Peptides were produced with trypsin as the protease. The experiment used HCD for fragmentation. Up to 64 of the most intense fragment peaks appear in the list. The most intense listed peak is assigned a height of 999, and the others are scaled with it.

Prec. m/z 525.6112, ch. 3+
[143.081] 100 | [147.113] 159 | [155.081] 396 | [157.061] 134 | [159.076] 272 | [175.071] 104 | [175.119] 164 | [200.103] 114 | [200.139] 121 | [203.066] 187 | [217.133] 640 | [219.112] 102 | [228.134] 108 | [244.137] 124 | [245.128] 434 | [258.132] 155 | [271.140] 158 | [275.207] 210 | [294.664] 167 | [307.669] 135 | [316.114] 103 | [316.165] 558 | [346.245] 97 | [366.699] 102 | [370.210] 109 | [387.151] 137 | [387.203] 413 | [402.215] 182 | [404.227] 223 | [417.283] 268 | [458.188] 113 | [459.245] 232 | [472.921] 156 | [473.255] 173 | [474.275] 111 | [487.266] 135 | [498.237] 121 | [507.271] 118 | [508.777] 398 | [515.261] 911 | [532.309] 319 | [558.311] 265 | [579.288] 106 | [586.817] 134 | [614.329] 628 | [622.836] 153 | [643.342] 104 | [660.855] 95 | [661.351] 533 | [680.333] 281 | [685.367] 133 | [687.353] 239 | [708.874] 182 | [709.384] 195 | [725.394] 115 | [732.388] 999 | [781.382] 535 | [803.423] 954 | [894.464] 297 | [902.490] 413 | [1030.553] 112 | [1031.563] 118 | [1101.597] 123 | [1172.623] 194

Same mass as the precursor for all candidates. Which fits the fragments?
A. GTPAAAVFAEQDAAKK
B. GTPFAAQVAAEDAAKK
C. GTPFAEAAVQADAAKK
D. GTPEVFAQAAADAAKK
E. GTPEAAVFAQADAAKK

The answer is B, GTPFAAQVAAEDAAKK. Matched b and y ions: 7 for A, 17 for B, 10 for C, 7 for D and 7 for E.

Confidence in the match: 99%
Fragment assignments:
ion	m/z
y1	147.113
b2	159.076
a3	228.134
AAQ internal	271.140
y2	275.207
AED internal	316.114
PFA internal	316.165
y3	346.245
y7 2+	366.699
AAQV internal	370.210
AAED internal	387.151
PFAA internal	387.203
y8 2+	402.215
y4	417.283
y14 3+	472.921
y14 3+ iso1	473.255
y10-NH3 2+	507.271
PFAAQ internal	515.261
y5	532.309
y12 2+	586.817
PFAAQV internal	614.329
y6-H2O	643.342
y6	661.351
y14 2+	708.874
y7	732.388
y8	803.423
y9	902.490
y10	1030.553
y10 iso1	1031.563
y11	1101.597
y12	1172.623